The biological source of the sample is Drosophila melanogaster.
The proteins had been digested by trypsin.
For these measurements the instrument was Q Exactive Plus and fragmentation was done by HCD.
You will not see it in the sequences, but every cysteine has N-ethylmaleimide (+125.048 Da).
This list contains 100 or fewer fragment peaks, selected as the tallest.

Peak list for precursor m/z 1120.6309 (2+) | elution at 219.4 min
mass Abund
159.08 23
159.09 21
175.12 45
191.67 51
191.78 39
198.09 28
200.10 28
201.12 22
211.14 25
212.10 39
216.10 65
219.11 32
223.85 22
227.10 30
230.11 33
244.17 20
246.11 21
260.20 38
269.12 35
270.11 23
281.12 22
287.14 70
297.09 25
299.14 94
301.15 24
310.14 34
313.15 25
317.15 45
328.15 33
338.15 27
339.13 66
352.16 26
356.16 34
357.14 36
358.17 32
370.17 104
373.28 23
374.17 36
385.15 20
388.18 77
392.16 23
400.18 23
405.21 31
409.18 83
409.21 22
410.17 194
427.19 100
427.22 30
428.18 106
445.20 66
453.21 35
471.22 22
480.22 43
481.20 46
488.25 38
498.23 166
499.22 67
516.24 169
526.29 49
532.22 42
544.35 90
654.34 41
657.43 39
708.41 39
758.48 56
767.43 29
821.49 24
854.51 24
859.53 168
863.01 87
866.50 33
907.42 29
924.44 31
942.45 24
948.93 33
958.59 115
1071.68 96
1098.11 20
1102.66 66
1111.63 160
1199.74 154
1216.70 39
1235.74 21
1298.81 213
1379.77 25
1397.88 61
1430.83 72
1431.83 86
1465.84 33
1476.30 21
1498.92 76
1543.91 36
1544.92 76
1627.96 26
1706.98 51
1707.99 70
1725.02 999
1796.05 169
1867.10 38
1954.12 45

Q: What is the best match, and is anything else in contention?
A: QSASAAPETVVQLVTTLGNLLK (firm, 99%)

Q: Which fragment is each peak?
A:
m/z 260.20: y2
m/z 373.28: y3
m/z 544.35: y5
m/z 657.43: y6
m/z 758.48: y7
m/z 859.53: y8
m/z 958.59: y9
m/z 1071.68: y10
m/z 1199.74: y11
m/z 1298.81: y12
m/z 1397.88: y13
m/z 1498.92: y14
m/z 1627.96: y15
m/z 1725.02: y16
m/z 863.01: y16 2+
m/z 1796.05: y17
m/z 1867.10: y18
m/z 1954.12: y19
m/z 216.10: b2
m/z 287.14: b3
m/z 374.17: b4
m/z 445.20: b5
m/z 516.24: b6
m/z 942.45: b10
m/z 1707.99: y16-NH3
m/z 854.51: y16-NH3 2+
m/z 198.09: b2-H2O
m/z 269.12: b3-H2O
m/z 270.11: b3-NH3
m/z 356.16: b4-H2O
m/z 357.14: b4-NH3
m/z 427.19: b5-H2O
m/z 428.18: b5-NH3
m/z 498.23: b6-H2O
m/z 499.22: b6-NH3
m/z 924.44: b10-H2O
m/z 488.25: a6
m/z 1111.63: precursor-H2O 2+
m/z 159.08: int. SA
m/z 201.12: int. TV
m/z 212.10: int. ASA-H2O
m/z 227.10: int. PE
m/z 230.11: int. ASA
m/z 246.11: int. SAS
m/z 301.15: int. ASAA
m/z 310.14: int. PET-H2O
m/z 317.15: int. SASA
m/z 328.15: int. PET
m/z 427.22: int. PETV
m/z 526.29: int. PETVV
m/z 654.34: int. PETVVQ

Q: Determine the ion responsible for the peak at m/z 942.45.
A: The peak at m/z 942.45 is the ion b10, which here means the first 10 residues (QSASAAPETV), charge 1+.